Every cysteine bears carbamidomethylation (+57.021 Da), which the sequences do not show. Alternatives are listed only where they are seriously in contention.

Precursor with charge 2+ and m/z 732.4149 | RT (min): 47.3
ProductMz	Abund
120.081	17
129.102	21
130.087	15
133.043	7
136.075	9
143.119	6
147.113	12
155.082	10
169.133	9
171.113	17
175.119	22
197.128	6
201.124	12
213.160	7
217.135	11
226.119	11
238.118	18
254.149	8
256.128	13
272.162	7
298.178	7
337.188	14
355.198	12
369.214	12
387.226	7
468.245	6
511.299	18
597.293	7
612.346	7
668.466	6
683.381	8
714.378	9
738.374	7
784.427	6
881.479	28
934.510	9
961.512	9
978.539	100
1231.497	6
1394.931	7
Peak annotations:
| m/z | ion |
|---|---|
| 175.119 | y1 |
| 511.299 | y5 |
| 612.346 | y6 |
| 683.381 | y7 |
| 784.427 | y8 |
| 881.479 | y9 |
| 978.539 | y10 |
| 171.113 | b2 |
| 272.162 | b3 |
| 961.512 | y10-NH3 |
| 254.149 | b3-H2O |
| 355.198 | b4-H2O |
| 143.119 | a2 |
| 337.188 | PAPA internal |
| 387.226 | ATTL internal |
| 468.245 | PPTAT internal |
Possible peptides:
  VATTLPPTATPAPAR, 99%
Modifications: none | Precursor error: +0.6 ppm | Share of listed intensity explained: 53% | Backbone bonds with an ion: 9 of 14 | Source protein: Chemotaxis protein CheA (cheA, B4EYQ3) | Organism: Proteus mirabilis | Observed mass: 1462.815 Da | Order not fixed by the main ion series: V1-A2, T4-L5, P11-A14

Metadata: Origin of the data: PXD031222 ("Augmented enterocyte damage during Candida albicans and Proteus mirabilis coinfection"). The study covers Candida albicans and Proteus mirabilis HI4320. Sample conditions: strain: HI4320; medium: KBM cell culture medium; treatment: none (unconditioned medium); time: 5 h. Peptides were produced with trypsin as the protease. Data were collected on Q Exactive HF.